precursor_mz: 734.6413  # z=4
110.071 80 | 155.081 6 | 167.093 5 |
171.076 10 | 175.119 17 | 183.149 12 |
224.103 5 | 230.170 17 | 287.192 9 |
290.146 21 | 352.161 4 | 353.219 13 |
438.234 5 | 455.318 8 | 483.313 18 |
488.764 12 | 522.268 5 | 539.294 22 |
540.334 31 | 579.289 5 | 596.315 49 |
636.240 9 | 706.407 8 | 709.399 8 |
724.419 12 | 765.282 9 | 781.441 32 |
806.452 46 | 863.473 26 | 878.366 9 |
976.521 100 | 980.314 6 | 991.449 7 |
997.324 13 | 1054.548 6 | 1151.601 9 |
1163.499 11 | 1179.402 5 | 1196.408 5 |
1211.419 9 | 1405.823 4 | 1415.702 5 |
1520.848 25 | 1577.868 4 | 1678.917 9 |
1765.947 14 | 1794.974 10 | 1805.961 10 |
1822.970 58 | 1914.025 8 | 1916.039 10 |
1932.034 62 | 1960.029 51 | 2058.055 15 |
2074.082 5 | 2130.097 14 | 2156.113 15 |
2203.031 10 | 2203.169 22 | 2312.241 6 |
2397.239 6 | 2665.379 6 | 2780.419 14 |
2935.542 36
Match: [TMT6plex]-GPVGPSGPP[Oxidation]GK[TMT6plex]DGTSGHP[Oxidation]GPIGPP[Oxidation]GPR
ID confidence: moderate
Peak annotations:
ion	m/z
y1	175.119
y5	539.294
y6	596.315
y7	709.399
y8	806.452
y9	863.473
y10	976.521
y10++	488.764
y15	1415.702
y19	2058.055
b1	287.192
b3	483.313
b4	540.334
b6	724.419
b7	781.441
b11	1405.823
b12	1520.848
b13	1577.868
b14	1678.917
b15	1765.947
b16	1822.970
b17	1960.029
b19	2130.097
b22	2397.239
y5-NH3	522.268
y6-NH3	579.289
y6-NH3++	290.146
b6-H2O	706.407
a3	455.318
a16	1794.974
a17	1932.034
prec	2935.542
internal GP	155.081
internal P[Oxidation]G	171.076
internal PVGPS	438.234
imm(H)	110.071
cleaved tag	230.170

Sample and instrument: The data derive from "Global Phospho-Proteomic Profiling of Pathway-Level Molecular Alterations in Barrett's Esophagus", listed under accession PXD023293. Material from Homo sapiens was analysed. Sample conditions: material: esophageal biopsy; multiplexed: Barrett's esophagus, paired adjacent normal and non-Barrett's control biopsies. Protein digestion was performed with trypsin. Instrument of acquisition: Q Exactive HF-X. The peak lists were processed by MaxQuant, which moves fragments of known charge to their 1+ m/z.